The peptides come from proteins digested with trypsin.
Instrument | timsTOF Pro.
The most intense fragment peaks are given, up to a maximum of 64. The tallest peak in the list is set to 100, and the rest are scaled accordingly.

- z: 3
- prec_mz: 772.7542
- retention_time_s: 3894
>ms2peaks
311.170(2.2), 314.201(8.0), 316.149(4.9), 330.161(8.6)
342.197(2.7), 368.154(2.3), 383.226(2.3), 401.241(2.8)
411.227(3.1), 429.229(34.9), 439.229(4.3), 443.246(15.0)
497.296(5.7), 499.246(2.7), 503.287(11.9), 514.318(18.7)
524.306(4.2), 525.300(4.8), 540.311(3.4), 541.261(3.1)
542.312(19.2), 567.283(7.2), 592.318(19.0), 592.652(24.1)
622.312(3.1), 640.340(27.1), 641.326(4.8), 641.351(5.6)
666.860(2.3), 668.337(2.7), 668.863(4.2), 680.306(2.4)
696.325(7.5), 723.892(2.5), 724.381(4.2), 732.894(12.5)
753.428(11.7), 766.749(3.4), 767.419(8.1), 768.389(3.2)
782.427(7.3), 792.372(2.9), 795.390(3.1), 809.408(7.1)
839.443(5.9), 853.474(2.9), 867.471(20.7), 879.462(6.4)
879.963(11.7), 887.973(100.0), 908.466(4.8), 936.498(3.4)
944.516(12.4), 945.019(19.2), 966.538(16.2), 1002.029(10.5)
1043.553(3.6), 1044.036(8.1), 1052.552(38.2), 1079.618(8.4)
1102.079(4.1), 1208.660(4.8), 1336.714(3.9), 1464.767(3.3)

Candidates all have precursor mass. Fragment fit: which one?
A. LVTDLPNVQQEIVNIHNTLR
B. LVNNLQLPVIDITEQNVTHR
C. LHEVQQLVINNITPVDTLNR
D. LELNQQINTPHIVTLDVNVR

Answer A: LVTDLPNVQQEIVNIHNTLR.

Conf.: confident, 99%
Fragment ions:
  311.170 int(PNV)
  314.201 b3
  316.149 int(VTD)
  330.161 int(TDL)
  342.197 int(EIV)
  429.229 b4
  499.246 int(QQEI)
  503.287 y4
  514.318 a5
  524.306 b5-H2O
  540.311 y9(2+)
  542.312 b5
  567.283 int(PNVQQ)
  640.340 y5
  668.863 y11(2+)
  696.325 int(PNVQQE)
  723.892 y12-H2O(2+)
  724.381 y12-NH3(2+)
  732.894 y12(2+)
  753.428 y6
  766.749 p-H2O(3+)
  782.427 y13(2+)
  839.443 y14(2+)
  867.471 y7
  879.462 y15-NH3(2+)
  879.963 y15-NH3(2+)+i
  887.973 y15(2+)
  944.516 y16(2+)
  945.019 y16(2+)+i
  966.538 y8
  1002.029 y17(2+)
  1043.553 y18-H2O(2+)
  1044.036 y18-NH3(2+)
  1052.552 y18(2+)
  1079.618 y9
  1102.079 y19(2+)
  1208.660 y10
  1336.714 y11
  1464.767 y12